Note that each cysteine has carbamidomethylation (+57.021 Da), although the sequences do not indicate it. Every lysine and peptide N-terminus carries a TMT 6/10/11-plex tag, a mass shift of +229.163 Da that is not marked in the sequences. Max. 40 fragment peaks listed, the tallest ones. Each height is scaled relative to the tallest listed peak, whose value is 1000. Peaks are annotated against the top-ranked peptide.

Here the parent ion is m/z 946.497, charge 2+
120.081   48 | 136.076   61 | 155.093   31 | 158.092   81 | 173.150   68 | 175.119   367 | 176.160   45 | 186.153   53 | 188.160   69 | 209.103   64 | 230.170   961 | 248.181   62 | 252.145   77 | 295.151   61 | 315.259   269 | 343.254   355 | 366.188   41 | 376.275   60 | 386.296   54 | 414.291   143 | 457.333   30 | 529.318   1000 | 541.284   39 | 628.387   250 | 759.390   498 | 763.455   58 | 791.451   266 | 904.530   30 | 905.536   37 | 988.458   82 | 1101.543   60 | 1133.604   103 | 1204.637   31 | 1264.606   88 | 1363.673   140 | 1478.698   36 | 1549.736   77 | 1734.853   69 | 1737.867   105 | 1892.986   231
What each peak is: b3 529.318 | tag ion 230.170 | y7 759.390 | y1 175.119 | b1 343.254 | a1 315.259 | b2 414.291 | y12 1363.673 | b8 1133.604 | y9 988.458 | y1-NH3 158.092 | y14 1549.736 | internal AH 209.103 | y2-NH3 295.151 | imm. Y 136.076 | a2 386.296 | imm. F 120.081 | y3-NH3 366.188 | y5 541.284 | y13 1478.698 | b9 1204.637 | b6 904.530
Peptide call: LADLYVNDAFGTAHR
Assignment confidence: confident
PTMs: only the fixed ones; Molecular formula: C82[13C]4H131N22[15N]O25; Monoisotopic mass: 1890.9791 Da; Cleavages seen: 8 of 14; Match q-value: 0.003; Order taken from the database: L4-V6, N7-D8, G11-H14

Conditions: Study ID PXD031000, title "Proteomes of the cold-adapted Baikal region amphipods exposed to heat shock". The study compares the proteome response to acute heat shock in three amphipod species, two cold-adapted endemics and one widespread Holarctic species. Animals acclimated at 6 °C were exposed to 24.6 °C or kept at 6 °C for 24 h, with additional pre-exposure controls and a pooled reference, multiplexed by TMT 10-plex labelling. Recorded for this sample: organism: Eulimnogammarus verrucosus; material: whole body; mixed conditions: heat shock (24.6 °C, 24 h), control 6 °C before and after exposition, pooled reference. The protease used was trypsin. MS/MS acquired on Q Exactive. Note that fragments of known charge are reported as if singly charged.